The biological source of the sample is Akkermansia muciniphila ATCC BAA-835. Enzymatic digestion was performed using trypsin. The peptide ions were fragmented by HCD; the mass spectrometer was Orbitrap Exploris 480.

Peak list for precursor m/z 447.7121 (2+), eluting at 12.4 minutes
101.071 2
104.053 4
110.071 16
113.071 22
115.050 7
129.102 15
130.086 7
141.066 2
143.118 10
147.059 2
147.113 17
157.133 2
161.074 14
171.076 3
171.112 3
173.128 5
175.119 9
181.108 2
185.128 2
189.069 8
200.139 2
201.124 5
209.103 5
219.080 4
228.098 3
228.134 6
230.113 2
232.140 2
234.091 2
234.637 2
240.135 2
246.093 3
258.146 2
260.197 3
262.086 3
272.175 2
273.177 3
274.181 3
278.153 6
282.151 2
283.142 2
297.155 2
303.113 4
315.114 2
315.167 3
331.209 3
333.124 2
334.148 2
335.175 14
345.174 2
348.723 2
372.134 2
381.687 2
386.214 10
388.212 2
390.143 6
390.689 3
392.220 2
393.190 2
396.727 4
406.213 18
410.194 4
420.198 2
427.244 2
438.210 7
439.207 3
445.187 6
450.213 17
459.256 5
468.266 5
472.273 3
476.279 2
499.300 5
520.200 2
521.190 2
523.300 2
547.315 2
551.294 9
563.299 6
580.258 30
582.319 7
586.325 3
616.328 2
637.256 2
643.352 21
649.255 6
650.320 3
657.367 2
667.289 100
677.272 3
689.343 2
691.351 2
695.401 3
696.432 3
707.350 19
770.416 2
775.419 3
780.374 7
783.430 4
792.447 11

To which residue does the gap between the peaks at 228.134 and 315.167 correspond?
The match is serine (S): gap 87.033, residue mass 87.032.

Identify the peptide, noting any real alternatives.
GGLSC[Propionamide]AGMK
How sure: strong
Lower-ranked matches: none

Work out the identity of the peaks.
- imm(M), 104.053
- b2, 115.050
- y1-18, 129.102
- y1-17, 130.086
- y1, 147.113
- a3, 200.139
- b3, 228.134
- int GLS-18, 240.135
- int GLS, 258.146
- y2, 278.153
- b4-18, 297.155
- int C[Propionamide]AG, 303.113
- int SC[Propionamide]A-18, 315.114
- b4, 315.167
- int SC[Propionamide]A, 333.124
- y6^2, 334.148
- y3, 335.175
- y7-18^2, 381.687
- int SC[Propionamide]AG, 390.143
- y7^2, 390.689
- y4, 406.213
- y8-18^2, 410.194
- y5, 580.258
- y6, 667.289
- y7, 780.374

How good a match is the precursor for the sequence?
Computed m/z 447.7122, giving -0.3 ppm error.

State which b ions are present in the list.
b2, b3 and b4.

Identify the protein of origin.
ATP synthase subunit beta (atpD, B2UNX4), residues 107 to 115.

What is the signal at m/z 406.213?
mz=406.213; ion=y4; description=the last 4 residues (AGMK), charge 1+